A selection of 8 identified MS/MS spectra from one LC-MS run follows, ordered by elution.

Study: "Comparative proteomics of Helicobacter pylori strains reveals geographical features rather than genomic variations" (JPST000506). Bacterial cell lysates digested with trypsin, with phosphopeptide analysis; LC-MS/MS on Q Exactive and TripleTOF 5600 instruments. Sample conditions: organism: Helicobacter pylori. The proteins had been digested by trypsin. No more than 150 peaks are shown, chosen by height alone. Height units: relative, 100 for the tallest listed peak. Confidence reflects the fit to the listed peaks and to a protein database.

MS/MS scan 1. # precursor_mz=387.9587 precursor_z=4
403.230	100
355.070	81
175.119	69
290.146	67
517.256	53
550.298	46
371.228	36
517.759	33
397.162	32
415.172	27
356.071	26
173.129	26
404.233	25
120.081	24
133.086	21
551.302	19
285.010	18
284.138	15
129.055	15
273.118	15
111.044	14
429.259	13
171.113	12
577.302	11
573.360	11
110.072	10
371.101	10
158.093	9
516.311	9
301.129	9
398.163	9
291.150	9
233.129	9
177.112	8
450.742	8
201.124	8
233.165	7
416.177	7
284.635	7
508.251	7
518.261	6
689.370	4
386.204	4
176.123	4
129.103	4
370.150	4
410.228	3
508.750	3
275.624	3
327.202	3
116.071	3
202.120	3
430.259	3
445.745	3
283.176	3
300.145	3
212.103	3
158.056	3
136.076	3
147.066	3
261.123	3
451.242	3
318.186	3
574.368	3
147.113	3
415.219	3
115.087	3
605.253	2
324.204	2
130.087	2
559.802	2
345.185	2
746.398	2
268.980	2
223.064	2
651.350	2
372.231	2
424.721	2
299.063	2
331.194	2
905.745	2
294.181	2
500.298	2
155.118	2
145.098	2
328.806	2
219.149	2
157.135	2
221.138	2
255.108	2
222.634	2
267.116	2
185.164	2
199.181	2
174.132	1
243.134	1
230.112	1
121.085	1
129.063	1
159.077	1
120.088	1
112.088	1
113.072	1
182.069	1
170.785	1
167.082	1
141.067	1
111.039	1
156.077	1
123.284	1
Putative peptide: RSGKPYGTADILDR 99%
Modified residues: none; Calculated monoisotopic mass: 1547.8056 Da; Intensity explained: 45%; Protein: DNA polymerase III subunit alpha (dnaE, Q9ZJF9); Residues whose order the peaks leave open: R1-K4, P5-Y6, T8-D10
Fragment assignments: 175.119 (y1), 290.146 (y2), 403.230 (y3), 202.120 (y3(2+)), 516.311 (y4), 429.259 (b4), 689.370 (b6), 345.185 (b6(2+)), 746.398 (b7), 517.256 (b10(2+)), 158.093 (y1-NH3), 273.118 (y2-NH3), 386.204 (y3-NH3), 284.138 (b3-NH3), 415.219 (b8-H2O(2+)), 450.742 (b9-H2O(2+)), 508.251 (b10-H2O(2+)), 141.067 (internal GT-H2O), 159.077 (internal GT), 212.103 (internal GTA-H2O), 230.112 (internal GTA), 233.129 (internal PY-CO), 261.123 (internal PY), 283.176 (internal GKP), 605.253 (internal PYGTAD), 112.088 (immonium R-NH3), 136.076 (immonium Y), 176.123 (y1+i), 291.150 (y2+i), 404.233 (y3+i), 430.259 (b4+i), 451.242 (b9-H2O(2+)+i), 508.750 (b10-H2O(2+)+i), 517.759 (b10(2+)+i), 518.261 (b10(2+)+2i)

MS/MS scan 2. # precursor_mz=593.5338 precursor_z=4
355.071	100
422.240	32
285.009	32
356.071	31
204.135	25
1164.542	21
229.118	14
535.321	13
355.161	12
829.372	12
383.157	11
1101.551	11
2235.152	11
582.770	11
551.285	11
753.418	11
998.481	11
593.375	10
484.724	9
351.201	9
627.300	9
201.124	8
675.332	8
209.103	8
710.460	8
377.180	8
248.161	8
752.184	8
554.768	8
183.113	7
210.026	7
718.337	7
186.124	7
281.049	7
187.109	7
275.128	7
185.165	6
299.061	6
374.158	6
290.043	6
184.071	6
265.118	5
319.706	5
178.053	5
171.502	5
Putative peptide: LDSHAHANYVVPTHYDSM[Oxidation]IGK 90%
Modified residues: oxidation on M18; Calculated monoisotopic mass: 2370.1063 Da; Intensity explained: 23%; Residues whose order the peaks leave open: L1-D2, S3-V10, P12-H14, Y15-D16, S17-I19, G20-K21
Fragment assignments: 204.135 (y2), 551.285 (y5), 829.372 (y7), 1164.542 (y10), 582.770 (y10(2+)), 229.118 (b2), 554.768 (b10(2+)), 186.124 (y2-H2O), 187.109 (y2-NH3), 201.124 (a2), 377.180 (internal NYV)

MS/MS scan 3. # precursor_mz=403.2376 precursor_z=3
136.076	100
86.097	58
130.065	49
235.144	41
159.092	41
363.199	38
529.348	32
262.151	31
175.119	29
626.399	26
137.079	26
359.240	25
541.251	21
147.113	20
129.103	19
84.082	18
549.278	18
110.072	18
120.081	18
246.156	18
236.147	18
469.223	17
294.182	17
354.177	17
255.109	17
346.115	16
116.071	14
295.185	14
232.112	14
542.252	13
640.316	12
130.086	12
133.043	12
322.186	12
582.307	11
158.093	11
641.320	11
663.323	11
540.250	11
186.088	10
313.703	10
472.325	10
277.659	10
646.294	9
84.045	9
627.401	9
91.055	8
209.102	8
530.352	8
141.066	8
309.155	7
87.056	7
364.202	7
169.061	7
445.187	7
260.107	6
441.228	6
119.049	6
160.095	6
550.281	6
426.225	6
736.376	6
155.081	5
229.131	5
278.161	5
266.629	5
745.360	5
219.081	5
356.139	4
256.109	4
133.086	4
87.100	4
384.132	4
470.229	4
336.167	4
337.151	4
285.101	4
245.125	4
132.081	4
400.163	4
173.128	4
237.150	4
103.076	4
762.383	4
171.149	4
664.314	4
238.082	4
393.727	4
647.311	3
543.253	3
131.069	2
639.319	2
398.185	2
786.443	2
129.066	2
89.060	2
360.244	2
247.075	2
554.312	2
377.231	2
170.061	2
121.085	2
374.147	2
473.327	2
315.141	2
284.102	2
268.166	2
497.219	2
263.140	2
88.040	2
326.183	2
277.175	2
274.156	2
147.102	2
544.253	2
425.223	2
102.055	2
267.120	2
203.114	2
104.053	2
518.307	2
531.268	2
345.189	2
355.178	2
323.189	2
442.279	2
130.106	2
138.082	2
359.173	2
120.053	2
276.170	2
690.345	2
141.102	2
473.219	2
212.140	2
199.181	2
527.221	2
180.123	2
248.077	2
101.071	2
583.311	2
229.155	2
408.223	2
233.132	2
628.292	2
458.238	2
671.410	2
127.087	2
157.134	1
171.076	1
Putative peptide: IAHM[Oxidation]IPGLIAR 99%
Modified residues: oxidation on M4; Calculated monoisotopic mass: 1206.6907 Da; Intensity explained: 26%; Residues whose order the peaks leave open: I1-H3
Fragment assignments: 175.119 (y1), 246.156 (y2), 359.240 (y3), 180.123 (y3(2+)), 472.325 (y4), 529.348 (y5), 626.399 (y6), 313.703 (y6(2+)), 322.186 (b3), 469.223 (b4), 582.307 (b5), 736.376 (b7), 158.093 (y1-NH3), 229.131 (y2-NH3), 518.307 (b5-CH4SO), 157.134 (a2), 441.228 (a4), 554.312 (a5), 268.166 (internal IPG), 356.139 (internal AHM[Oxidation]), 398.185 (internal HM[Oxidation]I), 86.097 (immonium L/I), 104.053 (immonium M), 110.072 (immonium H), 87.100 (immonium L/I+i), 323.189 (b3+i), 360.244 (y3+i), 470.229 (b4+i), 473.327 (y4+i), 530.352 (y5+i), 583.311 (b5+i), 627.401 (y6+i)

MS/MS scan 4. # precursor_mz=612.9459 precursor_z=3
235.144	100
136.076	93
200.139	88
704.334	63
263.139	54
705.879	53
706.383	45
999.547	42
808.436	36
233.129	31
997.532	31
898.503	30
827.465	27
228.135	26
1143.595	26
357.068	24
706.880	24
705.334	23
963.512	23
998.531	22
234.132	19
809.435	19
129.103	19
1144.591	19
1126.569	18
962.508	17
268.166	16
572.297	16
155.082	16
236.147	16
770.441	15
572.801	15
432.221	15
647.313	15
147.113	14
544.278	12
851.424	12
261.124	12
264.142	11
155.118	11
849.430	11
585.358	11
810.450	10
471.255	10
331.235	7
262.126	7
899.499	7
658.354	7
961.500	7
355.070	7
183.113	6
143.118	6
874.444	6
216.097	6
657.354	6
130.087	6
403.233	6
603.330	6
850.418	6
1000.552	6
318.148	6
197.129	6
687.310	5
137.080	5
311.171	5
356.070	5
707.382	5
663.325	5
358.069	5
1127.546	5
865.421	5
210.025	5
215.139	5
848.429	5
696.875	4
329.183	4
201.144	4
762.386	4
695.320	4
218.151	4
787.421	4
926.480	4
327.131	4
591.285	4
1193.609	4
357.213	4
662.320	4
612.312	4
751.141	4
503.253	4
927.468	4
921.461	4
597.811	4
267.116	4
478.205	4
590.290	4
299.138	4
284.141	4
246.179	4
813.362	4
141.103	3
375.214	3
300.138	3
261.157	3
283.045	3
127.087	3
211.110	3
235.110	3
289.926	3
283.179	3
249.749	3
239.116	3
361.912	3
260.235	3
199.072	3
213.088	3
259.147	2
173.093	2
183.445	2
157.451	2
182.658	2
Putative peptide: WTEMEQSAGLGGSAGNNK 90%
Modified residues: none; Calculated monoisotopic mass: 1835.8108 Da; Intensity explained: 11%; Protein: Chemotaxis protein CheV1 (cheV1, O24864); Residues whose order the peaks leave open: W1-A8, G9-L10, S13-A14, G15-N16
Fragment assignments: 147.113 (y1), 261.157 (y2), 432.221 (y4), 590.290 (y6), 647.313 (y7), 704.334 (y8), 874.444 (y10), 129.103 (y1-H2O), 130.087 (y1-NH3), 687.310 (y8-NH3), 927.468 (y11-H2O), 705.334 (y8+i)
Probable co-eluting peptide: NITAGANPIEVK [z=2] - 228.135 (b2), 329.183 (b3), 770.441 (y7), 827.465 (y8), 898.503 (y9), 999.547 (y10)

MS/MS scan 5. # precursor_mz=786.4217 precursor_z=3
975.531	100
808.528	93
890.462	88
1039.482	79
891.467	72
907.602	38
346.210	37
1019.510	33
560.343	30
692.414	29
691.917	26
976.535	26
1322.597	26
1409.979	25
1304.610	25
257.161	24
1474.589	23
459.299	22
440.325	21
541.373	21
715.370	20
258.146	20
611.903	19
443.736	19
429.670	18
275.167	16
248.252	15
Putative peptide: KVIVTPGLVESNTESNETLAQK 90%
Modified residues: none; Calculated monoisotopic mass: 2356.2486 Da; Intensity explained: 54%; Residues whose order the peaks leave open: K1-V4, P6-L8, E10-T13, S15-E17, A20-K22
Fragment assignments: 346.210 (y3), 459.299 (y4), 560.343 (y5), 890.462 (y8), 1019.510 (y9), 440.325 (b4), 541.373 (b5), 808.528 (b8), 907.602 (b9), 257.161 (y2-H2O), 258.146 (y2-NH3), 1304.610 (y12-NH3), 891.467 (y8+i)

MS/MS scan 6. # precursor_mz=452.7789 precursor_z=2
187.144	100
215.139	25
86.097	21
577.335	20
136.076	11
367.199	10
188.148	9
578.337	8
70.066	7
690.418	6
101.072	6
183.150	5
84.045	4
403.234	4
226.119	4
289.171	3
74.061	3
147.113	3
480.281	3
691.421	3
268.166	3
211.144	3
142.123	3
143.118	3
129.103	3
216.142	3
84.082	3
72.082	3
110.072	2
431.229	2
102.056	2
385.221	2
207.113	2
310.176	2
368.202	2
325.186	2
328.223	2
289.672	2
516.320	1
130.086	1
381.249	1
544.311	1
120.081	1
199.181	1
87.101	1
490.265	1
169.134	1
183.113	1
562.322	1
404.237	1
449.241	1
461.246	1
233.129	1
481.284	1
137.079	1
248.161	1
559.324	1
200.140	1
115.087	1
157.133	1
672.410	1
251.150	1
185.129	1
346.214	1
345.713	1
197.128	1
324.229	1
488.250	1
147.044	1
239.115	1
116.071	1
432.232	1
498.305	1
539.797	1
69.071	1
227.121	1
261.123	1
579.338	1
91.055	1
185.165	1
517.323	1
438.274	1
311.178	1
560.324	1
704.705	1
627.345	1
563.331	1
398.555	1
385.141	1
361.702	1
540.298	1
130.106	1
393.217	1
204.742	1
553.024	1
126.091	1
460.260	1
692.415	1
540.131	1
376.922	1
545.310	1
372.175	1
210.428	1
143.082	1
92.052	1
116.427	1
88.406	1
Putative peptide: TILPIGYK 99%
Modified residues: none; Calculated monoisotopic mass: 903.5430 Da; Intensity explained: 80%; Protein: ATP synthase gamma chain (atpG, P56082); Residues whose order the peaks leave open: T1-I2
Fragment assignments: 147.113 (y1), 310.176 (y2), 367.199 (y3), 480.281 (y4), 577.335 (y5), 289.171 (y5(2+)), 690.418 (y6), 345.713 (y6(2+)), 215.139 (b2), 328.223 (b3), 129.103 (y1-H2O), 130.086 (y1-NH3), 197.128 (b2-H2O), 74.061 (a1), 187.144 (a2), 183.150 (internal LP-CO), 211.144 (internal LP), 268.166 (internal PIG), 324.229 (internal ILP), 381.249 (internal LPIG), 431.229 (internal PIGY), 70.066 (immonium P), 84.082 (immonium K-NH3), 86.097 (immonium L/I), 136.076 (immonium Y), 87.101 (immonium L/I+i), 130.106 (y1-H2O+i), 137.079 (immonium Y+i), 188.148 (a2+i), 216.142 (b2+i), 289.672 (y5(2+)+i), 311.178 (y2+i), 368.202 (y3+i), 432.232 (internal PIGY+i), 481.284 (y4+i), 578.337 (y5+i), 579.338 (y5+2i), 691.421 (y6+i)
Probable co-eluting peptide: YPQVLEEIHTK [z=3] - 248.161 (y2), 261.123 (b2), 385.221 (y3), 488.250 (b4), 498.305 (y4), 627.345 (y5)

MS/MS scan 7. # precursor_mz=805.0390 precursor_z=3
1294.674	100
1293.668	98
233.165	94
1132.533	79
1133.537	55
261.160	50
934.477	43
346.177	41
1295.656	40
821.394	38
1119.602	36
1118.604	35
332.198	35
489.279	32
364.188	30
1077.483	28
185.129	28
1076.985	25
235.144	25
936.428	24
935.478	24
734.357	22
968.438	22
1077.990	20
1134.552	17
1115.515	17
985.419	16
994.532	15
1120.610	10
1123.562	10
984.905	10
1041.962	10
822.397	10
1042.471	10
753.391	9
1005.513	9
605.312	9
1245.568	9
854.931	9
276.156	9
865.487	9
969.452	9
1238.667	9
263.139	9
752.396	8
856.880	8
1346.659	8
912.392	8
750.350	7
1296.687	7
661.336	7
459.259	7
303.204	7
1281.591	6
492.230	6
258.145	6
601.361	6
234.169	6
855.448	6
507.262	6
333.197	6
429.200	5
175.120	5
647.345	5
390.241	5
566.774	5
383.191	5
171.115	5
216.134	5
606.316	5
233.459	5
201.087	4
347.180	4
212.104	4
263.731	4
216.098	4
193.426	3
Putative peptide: FLALEQSHNEEFYGSGDKGER 90%
Modified residues: none; Calculated monoisotopic mass: 2412.0982 Da; Intensity explained: 23%; Residues whose order the peaks leave open: F1-L2, L4-E11, Y13-D17, K18-E20
Fragment assignments: 175.120 (y1), 489.279 (y4), 968.438 (y9), 1115.515 (y10), 1076.985 (y19(2+)), 261.160 (b2), 332.198 (b3), 233.165 (a2), 234.169 (a2+i), 1077.483 (y19(2+)+i), 1077.990 (y19(2+)+2i)

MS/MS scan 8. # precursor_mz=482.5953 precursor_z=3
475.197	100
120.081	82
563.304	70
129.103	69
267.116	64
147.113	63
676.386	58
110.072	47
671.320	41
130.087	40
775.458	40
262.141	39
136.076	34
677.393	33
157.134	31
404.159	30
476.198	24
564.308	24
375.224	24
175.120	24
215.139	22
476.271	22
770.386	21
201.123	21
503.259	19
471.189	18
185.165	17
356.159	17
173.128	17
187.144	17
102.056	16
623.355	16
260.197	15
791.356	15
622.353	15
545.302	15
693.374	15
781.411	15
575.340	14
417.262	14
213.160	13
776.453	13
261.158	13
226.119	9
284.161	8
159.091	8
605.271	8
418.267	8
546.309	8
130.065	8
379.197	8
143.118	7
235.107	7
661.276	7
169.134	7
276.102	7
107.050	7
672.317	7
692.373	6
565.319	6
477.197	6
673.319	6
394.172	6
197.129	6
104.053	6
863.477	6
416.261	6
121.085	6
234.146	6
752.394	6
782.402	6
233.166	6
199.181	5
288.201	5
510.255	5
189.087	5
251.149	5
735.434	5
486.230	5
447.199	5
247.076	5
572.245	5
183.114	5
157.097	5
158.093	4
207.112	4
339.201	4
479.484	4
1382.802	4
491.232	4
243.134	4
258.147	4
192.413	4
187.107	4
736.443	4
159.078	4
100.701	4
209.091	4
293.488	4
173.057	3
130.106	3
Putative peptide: M[Oxidation]QQAPVVLSTLDK 99%
Modified residues: oxidation on M1; Calculated monoisotopic mass: 1444.7596 Da; Intensity explained: 46%; Protein: NADH-quinone oxidoreductase subunit B (nuoB, O25851); Residues whose order the peaks leave open: M1-Q2
Fragment assignments: 147.113 (y1), 262.141 (y2), 375.224 (y3), 476.271 (y4), 563.304 (y5), 676.386 (y6), 775.458 (y7), 276.102 (b2), 404.159 (b3), 475.197 (b4), 572.245 (b5), 671.320 (b6), 770.386 (b7), 129.103 (y1-H2O), 130.087 (y1-NH3), 545.302 (y5-H2O), 447.199 (a4), 104.053 (immonium M), 130.106 (y1-H2O+i), 476.198 (b4+i), 477.197 (b4+2i), 546.309 (y5-H2O+i), 564.308 (y5+i), 677.393 (y6+i)